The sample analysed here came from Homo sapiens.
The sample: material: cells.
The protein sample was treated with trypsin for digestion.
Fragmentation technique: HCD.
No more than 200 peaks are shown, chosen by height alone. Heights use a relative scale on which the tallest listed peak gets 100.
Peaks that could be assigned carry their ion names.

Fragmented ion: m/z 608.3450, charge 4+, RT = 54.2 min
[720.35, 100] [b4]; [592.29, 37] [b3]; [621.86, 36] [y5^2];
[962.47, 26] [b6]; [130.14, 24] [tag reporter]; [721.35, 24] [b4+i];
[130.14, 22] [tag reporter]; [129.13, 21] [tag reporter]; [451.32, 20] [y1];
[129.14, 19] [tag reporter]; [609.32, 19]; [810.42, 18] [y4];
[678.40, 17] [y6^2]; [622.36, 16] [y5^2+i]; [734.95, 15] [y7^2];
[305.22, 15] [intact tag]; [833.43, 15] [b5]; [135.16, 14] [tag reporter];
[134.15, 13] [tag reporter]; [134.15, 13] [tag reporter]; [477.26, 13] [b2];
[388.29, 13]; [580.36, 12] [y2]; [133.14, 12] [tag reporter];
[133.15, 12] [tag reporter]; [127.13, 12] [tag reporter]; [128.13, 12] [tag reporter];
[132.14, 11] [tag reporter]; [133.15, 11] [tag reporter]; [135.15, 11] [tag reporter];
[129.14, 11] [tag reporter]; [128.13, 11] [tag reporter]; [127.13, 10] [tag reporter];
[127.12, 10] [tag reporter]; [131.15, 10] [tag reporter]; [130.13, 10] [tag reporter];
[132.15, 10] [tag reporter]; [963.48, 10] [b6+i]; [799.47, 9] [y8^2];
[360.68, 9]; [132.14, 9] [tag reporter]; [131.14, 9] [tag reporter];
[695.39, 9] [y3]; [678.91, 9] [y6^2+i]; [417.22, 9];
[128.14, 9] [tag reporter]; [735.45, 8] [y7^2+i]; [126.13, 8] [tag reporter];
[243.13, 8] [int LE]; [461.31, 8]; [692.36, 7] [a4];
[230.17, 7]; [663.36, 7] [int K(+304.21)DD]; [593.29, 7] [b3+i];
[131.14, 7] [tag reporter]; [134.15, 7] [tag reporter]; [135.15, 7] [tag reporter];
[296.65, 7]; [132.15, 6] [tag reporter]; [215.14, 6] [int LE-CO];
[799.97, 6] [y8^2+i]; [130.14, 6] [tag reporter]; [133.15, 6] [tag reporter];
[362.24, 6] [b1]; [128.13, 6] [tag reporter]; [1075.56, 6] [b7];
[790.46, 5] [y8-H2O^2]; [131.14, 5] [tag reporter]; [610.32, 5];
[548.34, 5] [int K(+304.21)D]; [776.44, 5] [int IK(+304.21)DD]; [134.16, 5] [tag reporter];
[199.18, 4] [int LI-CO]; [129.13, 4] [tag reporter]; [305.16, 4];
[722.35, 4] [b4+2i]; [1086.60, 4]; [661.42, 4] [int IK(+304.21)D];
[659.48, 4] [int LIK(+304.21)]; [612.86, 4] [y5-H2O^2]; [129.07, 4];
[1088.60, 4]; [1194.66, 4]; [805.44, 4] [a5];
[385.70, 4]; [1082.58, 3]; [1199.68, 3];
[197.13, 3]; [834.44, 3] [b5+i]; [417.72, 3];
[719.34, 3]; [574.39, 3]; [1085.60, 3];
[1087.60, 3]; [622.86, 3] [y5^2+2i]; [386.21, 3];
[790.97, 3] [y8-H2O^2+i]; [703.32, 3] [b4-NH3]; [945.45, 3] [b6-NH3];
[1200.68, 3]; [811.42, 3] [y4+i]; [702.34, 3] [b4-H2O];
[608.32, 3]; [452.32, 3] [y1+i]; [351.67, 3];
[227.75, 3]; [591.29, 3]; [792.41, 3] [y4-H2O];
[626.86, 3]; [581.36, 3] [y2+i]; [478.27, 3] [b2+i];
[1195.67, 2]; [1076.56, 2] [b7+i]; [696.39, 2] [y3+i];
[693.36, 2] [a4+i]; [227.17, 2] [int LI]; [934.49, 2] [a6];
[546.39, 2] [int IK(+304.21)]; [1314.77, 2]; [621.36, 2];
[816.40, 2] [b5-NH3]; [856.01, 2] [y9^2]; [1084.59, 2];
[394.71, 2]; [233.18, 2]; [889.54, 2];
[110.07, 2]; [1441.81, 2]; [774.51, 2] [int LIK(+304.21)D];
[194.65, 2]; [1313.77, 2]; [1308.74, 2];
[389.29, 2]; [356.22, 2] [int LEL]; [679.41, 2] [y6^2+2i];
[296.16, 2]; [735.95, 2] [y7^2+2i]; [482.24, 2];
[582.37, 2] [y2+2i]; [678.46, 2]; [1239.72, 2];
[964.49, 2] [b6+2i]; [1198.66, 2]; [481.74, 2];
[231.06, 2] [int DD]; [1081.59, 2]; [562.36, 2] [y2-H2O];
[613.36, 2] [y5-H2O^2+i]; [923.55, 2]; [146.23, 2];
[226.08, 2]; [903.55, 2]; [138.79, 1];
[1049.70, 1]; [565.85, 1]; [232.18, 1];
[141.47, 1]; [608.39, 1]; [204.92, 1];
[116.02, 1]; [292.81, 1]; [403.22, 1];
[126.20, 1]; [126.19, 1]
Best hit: (+304.21)-GDDQLELIK(+304.21)DDEK(+304.21) (very strong)
Modified residues: a TMTpro tag on the N-terminus, a TMTpro tag on K9 and a TMTpro tag on K13 | Explained intensity: 82% | Cleavages seen: 12 of 12 | Residues whose order the peaks leave open: none